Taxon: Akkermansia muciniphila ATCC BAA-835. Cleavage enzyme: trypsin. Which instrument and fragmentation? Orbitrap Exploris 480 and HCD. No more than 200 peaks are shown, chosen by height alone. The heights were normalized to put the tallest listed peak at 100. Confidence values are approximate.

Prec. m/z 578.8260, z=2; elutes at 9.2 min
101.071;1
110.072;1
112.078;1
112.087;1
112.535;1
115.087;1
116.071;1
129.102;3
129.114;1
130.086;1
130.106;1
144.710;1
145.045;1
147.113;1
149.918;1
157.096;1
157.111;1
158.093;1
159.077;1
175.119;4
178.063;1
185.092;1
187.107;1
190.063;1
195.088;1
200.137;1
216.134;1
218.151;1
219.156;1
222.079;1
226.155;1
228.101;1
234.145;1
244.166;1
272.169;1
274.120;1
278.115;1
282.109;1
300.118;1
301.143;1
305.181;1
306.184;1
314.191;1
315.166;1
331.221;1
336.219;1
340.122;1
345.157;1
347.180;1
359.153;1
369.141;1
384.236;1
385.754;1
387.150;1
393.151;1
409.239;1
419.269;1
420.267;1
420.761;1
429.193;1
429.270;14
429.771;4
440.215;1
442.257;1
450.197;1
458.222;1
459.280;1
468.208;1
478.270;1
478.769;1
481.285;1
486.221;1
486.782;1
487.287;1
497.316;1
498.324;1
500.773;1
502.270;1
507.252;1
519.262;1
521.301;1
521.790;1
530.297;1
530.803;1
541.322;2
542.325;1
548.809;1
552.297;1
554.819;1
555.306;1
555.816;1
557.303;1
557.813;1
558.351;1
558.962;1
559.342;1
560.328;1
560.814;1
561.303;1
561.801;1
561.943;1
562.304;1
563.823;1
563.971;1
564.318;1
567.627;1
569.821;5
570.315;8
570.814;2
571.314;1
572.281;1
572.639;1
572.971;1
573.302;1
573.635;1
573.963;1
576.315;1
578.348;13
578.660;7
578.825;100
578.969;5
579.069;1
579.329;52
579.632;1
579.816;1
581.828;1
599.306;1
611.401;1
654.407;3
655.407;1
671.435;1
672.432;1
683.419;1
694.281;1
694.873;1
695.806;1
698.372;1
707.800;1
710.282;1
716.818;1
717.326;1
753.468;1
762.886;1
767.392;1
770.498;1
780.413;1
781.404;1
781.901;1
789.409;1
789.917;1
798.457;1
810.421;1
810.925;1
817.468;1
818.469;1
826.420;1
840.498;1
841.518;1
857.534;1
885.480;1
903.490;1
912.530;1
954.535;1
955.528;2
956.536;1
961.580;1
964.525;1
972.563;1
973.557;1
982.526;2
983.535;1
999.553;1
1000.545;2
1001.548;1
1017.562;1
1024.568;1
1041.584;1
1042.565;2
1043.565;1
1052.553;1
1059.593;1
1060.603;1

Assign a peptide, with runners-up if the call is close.
PSDSVIVQRR
P(correct): 99%
Other contenders: nothing close

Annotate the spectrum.
175.119 y1 +R, 331.221 y2 +R, 459.280 y3 +Q, 558.351 y4 +V, 671.435 y5 +I, 336.219 y5 2+, 770.498 y6 +V, 385.754 y6 2+, 857.534 y7 +S, 429.270 y7 2+, 972.563 y8 +D, 486.782 y8 2+, 1059.593 y9 +S, 530.297 y9 2+, 185.092 b2 +PS, 300.118 b3 +D, 387.150 b4 +S, 486.221 b5 +V, 599.306 b6 +I, 698.372 b7 +V, 826.420 b8 +Q, 982.526 b9 +R, 158.093 y1-NH3, 314.191 y2-NH3, 442.257 y3-NH3, 541.322 y4-NH3, 654.407 y5-NH3, 753.468 y6-NH3, 840.498 y7-NH3, 420.267 y7-H2O 2+, 420.761 y7-NH3 2+, 955.528 y8-NH3, 478.270 y8-NH3 2+, 1041.584 y9-H2O, 1042.565 y9-NH3, 521.301 y9-H2O 2+, 521.790 y9-NH3 2+, 282.109 b3-H2O, 369.141 b4-H2O, 468.208 b5-H2O, 964.525 b9-H2O, 157.096 a2, 458.222 a5, 954.535 a9, 569.821 p-H2O 2+, 570.315 p-NH3 2+, 578.825 p 2+, 187.107 int(SV), 384.236 int(VQR), 497.316 int(IVQR), 101.071 imm(Q), 112.087 imm(R-NH3), 129.114 imm(R), 429.771 y7 2+ 13C, 478.769 y8-NH3 2+ 13C, 487.287 y8 2+ 13C, 498.324 int(IVQR) 13C, 530.803 y9 2+ 13C, 542.325 y4-NH3 13C, 570.814 p-NH3 2+ 13C, 571.314 p-NH3 2+ 13C2, 579.329 p 2+ 13C, 655.407 y5-NH3 13C, 672.432 y5 13C, 956.536 y8-NH3 13C, 983.535 b9 13C, 1043.565 y9-NH3 13C, 1060.603 y9 13C

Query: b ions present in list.
b2, b3, b4, b5, b6, b7, b8 and b9.

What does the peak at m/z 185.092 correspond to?
m/z 185.092 corresponds to b2, i.e. the first 2 residues (PS), charge 1+.

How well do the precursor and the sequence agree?
Calculated m/z: 578.8253; error: +1.2 ppm.

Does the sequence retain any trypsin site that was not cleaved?
1 missed, following R9.